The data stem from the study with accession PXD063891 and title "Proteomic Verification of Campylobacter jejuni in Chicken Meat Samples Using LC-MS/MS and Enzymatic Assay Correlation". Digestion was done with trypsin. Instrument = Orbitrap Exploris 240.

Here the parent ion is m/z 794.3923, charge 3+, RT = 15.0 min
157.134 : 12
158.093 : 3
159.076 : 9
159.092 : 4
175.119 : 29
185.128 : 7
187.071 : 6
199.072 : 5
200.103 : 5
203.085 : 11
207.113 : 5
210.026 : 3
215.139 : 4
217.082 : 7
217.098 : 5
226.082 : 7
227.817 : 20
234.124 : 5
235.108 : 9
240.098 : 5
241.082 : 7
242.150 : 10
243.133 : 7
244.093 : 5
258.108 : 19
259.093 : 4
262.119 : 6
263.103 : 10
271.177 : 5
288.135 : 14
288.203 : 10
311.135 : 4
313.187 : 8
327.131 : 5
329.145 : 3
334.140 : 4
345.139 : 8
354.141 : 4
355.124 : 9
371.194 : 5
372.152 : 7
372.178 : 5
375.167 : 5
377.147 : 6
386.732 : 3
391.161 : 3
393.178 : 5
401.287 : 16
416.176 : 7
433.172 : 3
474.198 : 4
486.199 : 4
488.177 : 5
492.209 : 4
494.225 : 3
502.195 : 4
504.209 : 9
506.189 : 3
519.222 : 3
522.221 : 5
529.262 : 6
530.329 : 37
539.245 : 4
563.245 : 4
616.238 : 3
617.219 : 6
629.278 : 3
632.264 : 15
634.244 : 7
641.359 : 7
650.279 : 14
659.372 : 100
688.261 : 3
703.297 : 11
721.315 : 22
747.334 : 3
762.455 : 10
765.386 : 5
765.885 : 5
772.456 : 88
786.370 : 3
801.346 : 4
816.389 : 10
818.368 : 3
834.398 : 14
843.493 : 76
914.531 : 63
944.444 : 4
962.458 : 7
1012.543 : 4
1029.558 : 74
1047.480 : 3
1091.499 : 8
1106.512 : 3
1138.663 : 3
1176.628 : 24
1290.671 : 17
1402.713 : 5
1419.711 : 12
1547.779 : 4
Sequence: ASFSEQALQENFDAAIEEILR (0.99)
Modified residues: none
Molecular formula: C104H161N27O37
Monoisotopic mass: 2380.1547 Da
Precursor error: +0.2 ppm
Explained intensity: 86%
Observed mass: 2380.155 Da
Fragment ions: 175.119 -> y1, 288.203 -> y2, 401.287 -> y3, 530.329 -> y4, 659.372 -> y5, 772.456 -> y6, 386.732 -> y6(2+), 843.493 -> y7, 914.531 -> y8, 1029.558 -> y9, 1176.628 -> y10, 1290.671 -> y11, 1419.711 -> y12, 1547.779 -> y13, 159.076 -> b2, 393.178 -> b4, 522.221 -> b5, 650.279 -> b6, 721.315 -> b7, 834.398 -> b8, 962.458 -> b9, 1091.499 -> b10, 158.093 -> y1-NH3, 271.177 -> y2-NH3, 641.359 -> y5-H2O, 765.386 -> y13-H2O(2+), 288.135 -> b3-H2O, 375.167 -> b4-H2O, 504.209 -> b5-H2O, 632.264 -> b6-H2O, 816.389 -> b8-H2O, 944.444 -> b9-H2O, 494.225 -> a5, 157.134 -> int AL-CO, 185.128 -> int AL, 187.071 -> int DA, 199.072 -> int SE-H2O, 200.103 -> int QA, 207.113 -> int SF-CO, 215.139 -> int IE-CO, 217.082 -> int SE, 217.098 -> int SF-H2O, 226.082 -> int EN-H2O, 234.124 -> int NF-CO, 235.108 -> int SF, 240.098 -> int EQ-H2O, 241.082 -> int EE-H2O, 242.150 -> int LQ, 243.133 -> int IE, 244.093 -> int EN, 258.108 -> int EQ, 259.093 -> int EE, 262.119 -> int NF, 263.103 -> int FD, 311.135 -> int EQA-H2O, 313.187 -> int QAL, 327.131 -> int SEQ-H2O, 329.145 -> int EQA, 334.140 -> int FDA, 345.139 -> int SEQ, 354.141 -> int QEN-H2O, 371.194 -> int LQE, 372.152 -> int QEN, 372.178 -> int IEE, 377.147 -> int NFD, 391.161 -> int ENF, 416.176 -> int SEQA, 492.209 -> int FSEQ, 506.189 -> int ENFD, 519.222 -> int QENF, 765.885 -> y13-H2O(2+) isotope